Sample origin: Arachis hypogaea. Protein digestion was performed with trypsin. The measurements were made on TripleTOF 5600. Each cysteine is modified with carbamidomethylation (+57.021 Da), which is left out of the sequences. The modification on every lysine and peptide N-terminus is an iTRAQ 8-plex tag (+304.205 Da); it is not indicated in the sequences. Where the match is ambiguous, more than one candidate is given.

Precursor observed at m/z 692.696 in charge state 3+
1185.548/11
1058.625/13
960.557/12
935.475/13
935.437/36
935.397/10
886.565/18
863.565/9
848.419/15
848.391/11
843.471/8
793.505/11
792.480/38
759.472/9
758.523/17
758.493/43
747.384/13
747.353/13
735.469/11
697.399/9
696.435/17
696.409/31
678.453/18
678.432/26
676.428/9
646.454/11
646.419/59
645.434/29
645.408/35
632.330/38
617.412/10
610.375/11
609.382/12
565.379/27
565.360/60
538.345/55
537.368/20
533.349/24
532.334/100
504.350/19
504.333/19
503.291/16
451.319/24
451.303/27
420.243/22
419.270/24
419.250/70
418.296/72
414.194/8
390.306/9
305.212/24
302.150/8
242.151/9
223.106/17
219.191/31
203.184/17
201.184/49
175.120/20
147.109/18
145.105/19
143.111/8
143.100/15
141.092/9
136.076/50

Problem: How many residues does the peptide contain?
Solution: Peptide length = 16 residues.

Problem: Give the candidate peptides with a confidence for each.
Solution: LFIGGVSYSTDEQSLR
Estimated confidence: 99%

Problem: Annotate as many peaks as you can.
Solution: 136.076 = Y immonium | 175.120 = y_1 | 305.212 = cleaved tag | 390.306 = a_1 | 418.296 = b_1 | 503.291 = y_4 | 537.368 = a_2 | 565.360 = b_2 | 632.330 = y_5 | 678.453 = b_3 | 735.469 = b_4 | 747.353 = y_6 | 792.480 = b_5 | 848.419 = y_7 | 935.437 = y_8 | 1185.548 = y_10

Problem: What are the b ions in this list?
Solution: b1, b2, b3, b4 and b5.

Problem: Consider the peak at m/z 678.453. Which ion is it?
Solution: The ion observed at m/z 678.453 is b_3. It represents the first 3 residues (LFI), charge 1+.